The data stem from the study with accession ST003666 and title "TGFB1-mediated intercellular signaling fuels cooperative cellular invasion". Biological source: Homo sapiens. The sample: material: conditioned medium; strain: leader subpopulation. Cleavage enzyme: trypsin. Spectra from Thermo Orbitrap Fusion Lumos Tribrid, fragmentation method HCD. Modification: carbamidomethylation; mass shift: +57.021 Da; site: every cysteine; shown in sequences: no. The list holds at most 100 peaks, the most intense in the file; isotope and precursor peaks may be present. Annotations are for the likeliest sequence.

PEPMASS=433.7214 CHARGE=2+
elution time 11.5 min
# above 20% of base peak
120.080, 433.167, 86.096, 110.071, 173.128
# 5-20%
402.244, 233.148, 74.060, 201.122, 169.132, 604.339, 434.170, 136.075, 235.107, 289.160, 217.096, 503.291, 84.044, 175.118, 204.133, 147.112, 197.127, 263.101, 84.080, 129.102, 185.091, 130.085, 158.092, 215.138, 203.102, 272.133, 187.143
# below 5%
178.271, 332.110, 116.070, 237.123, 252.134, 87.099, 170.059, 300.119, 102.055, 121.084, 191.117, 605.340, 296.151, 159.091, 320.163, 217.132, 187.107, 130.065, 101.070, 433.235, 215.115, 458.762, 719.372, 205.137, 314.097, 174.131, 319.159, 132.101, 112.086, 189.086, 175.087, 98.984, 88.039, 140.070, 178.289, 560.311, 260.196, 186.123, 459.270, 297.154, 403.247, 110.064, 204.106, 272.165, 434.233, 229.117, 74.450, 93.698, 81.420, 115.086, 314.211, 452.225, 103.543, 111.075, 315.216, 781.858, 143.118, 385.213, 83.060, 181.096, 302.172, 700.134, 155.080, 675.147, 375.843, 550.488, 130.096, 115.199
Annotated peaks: 175.118 y1, 289.160 y3, 402.244 y4, 503.291 y5, 604.339 y6, 719.372 y7, 263.101 b2, 158.092 y1-NH3, 215.115 y2-NH3, 272.133 y3-NH3, 385.213 y4-NH3, 235.107 a2, 74.060 T immonium, 86.096 L/I immonium, 88.039 D immonium, 112.086 R-NH3 immonium, 120.080 F immonium, 87.099 L/I immonium M+1, 121.084 F immonium M+1, 403.247 y4 M+1, 605.340 y6 M+1
Call: FDTTLGGR
Estimated confidence: 0.99
Modifications: none
Theoretical neutral mass: 865.4294 Da
Share of listed intensity explained: 39%
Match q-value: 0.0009
From protein: Heat shock 70 kDa protein 4 (HSPA4, P34932)
Protein positions: 227-234
Protein's organism: Homo sapiens
Precursor neutral mass: 865.428 Da
Specificity: one end was not made by the enzyme
Order not shown by the fragments: none